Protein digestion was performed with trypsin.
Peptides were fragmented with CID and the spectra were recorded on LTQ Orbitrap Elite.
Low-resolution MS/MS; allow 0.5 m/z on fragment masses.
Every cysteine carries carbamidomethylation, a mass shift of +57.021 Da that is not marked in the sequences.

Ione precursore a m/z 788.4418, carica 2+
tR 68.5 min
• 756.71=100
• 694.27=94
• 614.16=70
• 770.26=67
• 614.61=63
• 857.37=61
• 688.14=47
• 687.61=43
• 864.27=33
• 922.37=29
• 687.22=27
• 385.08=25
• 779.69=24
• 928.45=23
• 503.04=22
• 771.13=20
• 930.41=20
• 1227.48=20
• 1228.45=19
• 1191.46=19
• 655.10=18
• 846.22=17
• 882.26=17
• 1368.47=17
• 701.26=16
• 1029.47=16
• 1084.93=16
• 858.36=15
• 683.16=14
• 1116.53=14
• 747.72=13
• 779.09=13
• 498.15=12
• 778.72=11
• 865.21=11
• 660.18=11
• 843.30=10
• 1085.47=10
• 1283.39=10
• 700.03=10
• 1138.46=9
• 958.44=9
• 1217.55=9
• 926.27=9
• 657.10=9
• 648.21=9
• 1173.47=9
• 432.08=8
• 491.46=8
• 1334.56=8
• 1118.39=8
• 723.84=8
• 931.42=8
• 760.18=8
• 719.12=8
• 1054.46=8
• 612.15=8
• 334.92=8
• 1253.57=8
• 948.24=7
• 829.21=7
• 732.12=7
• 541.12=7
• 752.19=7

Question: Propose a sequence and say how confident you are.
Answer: TSVATSTAYPVLPLR
P(correct): 0.99
Lower-ranked matches: nothing close

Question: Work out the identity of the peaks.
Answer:
- 385.08: y3
- 432.08: a5
- 498.15: y4
- 648.21: b7
- 694.27: y6
- 701.26: b8-H2O
- 719.12: b8
- 857.37: y7
- 858.36: y7 isotope
- 864.27: b9-H2O
- 865.21: b9-H2O isotope
- 882.26: b9
- 928.45: y8
- 1029.47: y9
- 1116.53: y10
- 1173.47: b12-H2O
- 1191.46: b12
- 1217.55: y11

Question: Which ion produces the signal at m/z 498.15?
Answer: The peak at m/z 498.15 is y4: the last 4 residues (LPLR), charge 1+.

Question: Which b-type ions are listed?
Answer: b7, b8, b9 and b12.

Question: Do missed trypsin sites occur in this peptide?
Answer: None.